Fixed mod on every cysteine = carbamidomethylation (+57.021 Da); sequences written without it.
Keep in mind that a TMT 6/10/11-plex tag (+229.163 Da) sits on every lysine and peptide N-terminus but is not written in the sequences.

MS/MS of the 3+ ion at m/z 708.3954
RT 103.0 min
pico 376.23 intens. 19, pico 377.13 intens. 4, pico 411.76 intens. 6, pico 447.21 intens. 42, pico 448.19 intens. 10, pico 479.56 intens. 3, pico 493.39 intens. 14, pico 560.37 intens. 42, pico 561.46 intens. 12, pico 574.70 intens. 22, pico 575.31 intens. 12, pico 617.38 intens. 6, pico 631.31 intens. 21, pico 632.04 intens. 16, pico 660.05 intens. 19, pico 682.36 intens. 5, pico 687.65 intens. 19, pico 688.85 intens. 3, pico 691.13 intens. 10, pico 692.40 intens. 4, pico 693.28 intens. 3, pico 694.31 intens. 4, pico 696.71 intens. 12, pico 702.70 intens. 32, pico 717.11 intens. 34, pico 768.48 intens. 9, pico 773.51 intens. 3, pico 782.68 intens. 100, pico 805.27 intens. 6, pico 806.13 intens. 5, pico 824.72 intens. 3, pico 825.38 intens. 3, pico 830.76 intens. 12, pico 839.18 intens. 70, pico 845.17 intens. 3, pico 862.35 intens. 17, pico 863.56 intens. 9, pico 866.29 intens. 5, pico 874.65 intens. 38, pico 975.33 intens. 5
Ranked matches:
- VNIHEYYLGNMLAK (confidence 0.99)
Monoisotopic mass: 2122.1651 Da
Error: -0.3 ppm
Share of listed intensity explained: 78%
From protein: Endoplasmic reticulum lectin 1 (Erlec1, Q8VEH8)
Residues: 144-157
Taxon: Mus musculus
Annotation: [(376.23, "y1"), (377.13, "y1 iso1"), (411.76, "b5 2+"), (447.21, "y2"), (448.19, "y2 iso1"), (493.39, "b6 2+"), (560.37, "y3"), (561.46, "y3 iso1"), (574.70, "b7 2+"), (631.31, "b8 2+"), (660.05, "b9 2+"), (691.13, "y4"), (702.70, "p-H2O 3+"), (717.11, "b10 2+"), (782.68, "b11 2+"), (839.18, "b12 2+"), (862.35, "y6"), (874.65, "b13 2+"), (975.33, "y7")]

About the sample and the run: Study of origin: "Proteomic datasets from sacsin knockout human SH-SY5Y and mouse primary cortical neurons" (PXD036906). The biological material was derived from Mus musculus. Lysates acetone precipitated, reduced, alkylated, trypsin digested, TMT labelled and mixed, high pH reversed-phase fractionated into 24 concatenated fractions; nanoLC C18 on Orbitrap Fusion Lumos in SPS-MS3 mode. Enzymatic digestion was performed using trypsin. The fragmentation method was CID. Expect fragment mass errors of up to 0.5 m/z.